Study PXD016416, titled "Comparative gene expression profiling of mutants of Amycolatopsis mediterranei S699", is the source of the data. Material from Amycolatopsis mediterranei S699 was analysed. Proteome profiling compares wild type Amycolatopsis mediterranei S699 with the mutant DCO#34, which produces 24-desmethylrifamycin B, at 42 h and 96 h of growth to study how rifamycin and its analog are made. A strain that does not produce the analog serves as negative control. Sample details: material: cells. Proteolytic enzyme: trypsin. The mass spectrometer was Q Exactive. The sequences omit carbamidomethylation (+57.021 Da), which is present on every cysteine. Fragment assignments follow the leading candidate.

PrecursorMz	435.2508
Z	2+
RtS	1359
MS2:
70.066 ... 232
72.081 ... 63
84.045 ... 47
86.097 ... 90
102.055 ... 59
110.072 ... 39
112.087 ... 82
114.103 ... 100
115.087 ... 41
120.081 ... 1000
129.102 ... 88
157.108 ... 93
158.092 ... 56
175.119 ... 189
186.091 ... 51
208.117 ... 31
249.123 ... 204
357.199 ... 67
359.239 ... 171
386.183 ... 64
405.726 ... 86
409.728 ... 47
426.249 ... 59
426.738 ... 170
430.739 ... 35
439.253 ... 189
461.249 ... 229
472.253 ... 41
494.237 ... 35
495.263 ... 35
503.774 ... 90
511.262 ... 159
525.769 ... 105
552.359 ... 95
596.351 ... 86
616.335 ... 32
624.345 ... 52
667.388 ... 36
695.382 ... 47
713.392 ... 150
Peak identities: imm. P 70.066, imm. L/I 86.097, imm. R-NH3 112.087, y1-H2O 157.108, y1-NH3 158.092, y1 175.119, y7++ 357.199, y3 359.239, parent-H2O++ 426.249, parent-NH3++ 426.738, b5-NH3 494.237, b5 511.262, a6 596.351, y6 616.335, b6 624.345, a7 667.388, b7 695.382, y7 713.392
Peptide call: RPAADLAR
P(correct): 0.99
Competing matches: none close
PTMs: none; Formula: C36H64N14O11; Calculated monoisotopic mass: 868.4879 Da; Cleavages seen: 5 of 7; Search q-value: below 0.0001; From protein: Signal transduction protein (RAM_11195, A0A9R0NU73); Protein positions: 28-35